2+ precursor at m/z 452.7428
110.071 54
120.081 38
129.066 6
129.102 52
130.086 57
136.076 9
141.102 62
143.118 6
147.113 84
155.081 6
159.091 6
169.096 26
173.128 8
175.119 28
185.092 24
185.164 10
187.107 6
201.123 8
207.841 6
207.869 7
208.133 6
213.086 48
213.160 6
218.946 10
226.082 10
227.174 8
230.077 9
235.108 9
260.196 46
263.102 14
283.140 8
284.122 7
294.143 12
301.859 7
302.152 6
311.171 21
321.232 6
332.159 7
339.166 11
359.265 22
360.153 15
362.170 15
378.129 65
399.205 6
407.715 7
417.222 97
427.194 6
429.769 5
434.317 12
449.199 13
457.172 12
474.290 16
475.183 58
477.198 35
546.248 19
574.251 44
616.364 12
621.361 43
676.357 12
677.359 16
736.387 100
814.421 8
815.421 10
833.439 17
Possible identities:
1. APDFDVIK: near certain
Modified residues: none
Theoretical neutral mass: 903.4702 Da
Intensity explained: 72%
Backbone bonds with an ion: 7 of 7
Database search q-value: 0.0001
Observed mass: 903.471 Da
Stretches of unproven order: none
Fragment annotation:
110.071 54 ?
120.081 38 imm F
129.066 6 ?
129.102 52 y(1)-H2O
130.086 57 y(1)-NH3
136.076 9 ?
141.102 62 a(2)
143.118 6 ?
147.113 84 y(1)
155.081 6 ?
159.091 6 ?
169.096 26 b(2)
173.128 8 ?
175.119 28 ?
185.092 24 int PD-CO
185.164 10 int VI-CO
187.107 6 ?
201.123 8 ?
207.841 6 ?
207.869 7 ?
208.133 6 ?
213.086 48 int PD
213.160 6 int VI
218.946 10 ?
226.082 10 ?
227.174 8 ?
230.077 9 ?
235.108 9 int DF-CO
260.196 46 y(2)
263.102 14 int DF
283.140 8 ?
284.122 7 b(3)
294.143 12 ?
301.859 7 ?
302.152 6 ?
311.171 21 ?
321.232 6 ?
332.159 7 ?
339.166 11 ?
359.265 22 y(3)
360.153 15 int PDF
362.170 15 int FDV
378.129 65 int DFD
399.205 6 ?
407.715 7 ?
417.222 97 y(7)²⁺
427.194 6 ?
429.769 5 ?
434.317 12 ?
449.199 13 ?
457.172 12 ?
474.290 16 y(4)
475.183 58 int PDFD
477.198 35 int DFDV
546.248 19 ?
574.251 44 int PDFDV
616.364 12 ?
621.361 43 y(5)
676.357 12 ?
677.359 16 ?
736.387 100 y(6)
814.421 8 ?
815.421 10 y(7)-H2O
833.439 17 y(7)

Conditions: The digest was prepared with trypsin. The measurements used Q Exactive as the mass spectrometer and HCD for fragmentation.